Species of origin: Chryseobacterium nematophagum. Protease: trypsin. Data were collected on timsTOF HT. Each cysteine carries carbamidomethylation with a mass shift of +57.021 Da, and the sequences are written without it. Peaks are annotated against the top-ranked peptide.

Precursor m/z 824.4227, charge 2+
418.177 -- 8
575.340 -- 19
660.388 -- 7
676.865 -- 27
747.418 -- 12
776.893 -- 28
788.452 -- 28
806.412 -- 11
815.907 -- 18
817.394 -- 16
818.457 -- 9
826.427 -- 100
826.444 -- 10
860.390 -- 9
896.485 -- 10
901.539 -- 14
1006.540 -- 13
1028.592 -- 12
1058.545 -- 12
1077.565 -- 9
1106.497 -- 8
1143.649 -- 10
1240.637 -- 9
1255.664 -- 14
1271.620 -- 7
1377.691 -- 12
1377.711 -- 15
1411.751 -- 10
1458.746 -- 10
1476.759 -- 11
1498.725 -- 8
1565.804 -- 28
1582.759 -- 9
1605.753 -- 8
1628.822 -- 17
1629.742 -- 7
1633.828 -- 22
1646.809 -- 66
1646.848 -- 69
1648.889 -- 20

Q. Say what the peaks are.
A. 575.340 [y5], 788.452 [y7], 901.539 [y8], 1143.649 [y10], 1377.711 [y12], 1476.759 [y13], 418.177 [b4], 860.390 [b8], 1458.746 [y13-H2O], 815.907 [p-NH3++]

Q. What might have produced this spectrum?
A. GNVM[+15.9949]SNQINVSELVK (prob. 0.99)

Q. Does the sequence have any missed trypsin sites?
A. Missed sites: 0.

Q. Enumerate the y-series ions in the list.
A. y5, y7, y8, y10, y12 and y13.

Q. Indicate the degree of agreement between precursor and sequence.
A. +0.7 ppm, based on a calculated m/z of 824.4222.

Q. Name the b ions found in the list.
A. b4 and b8.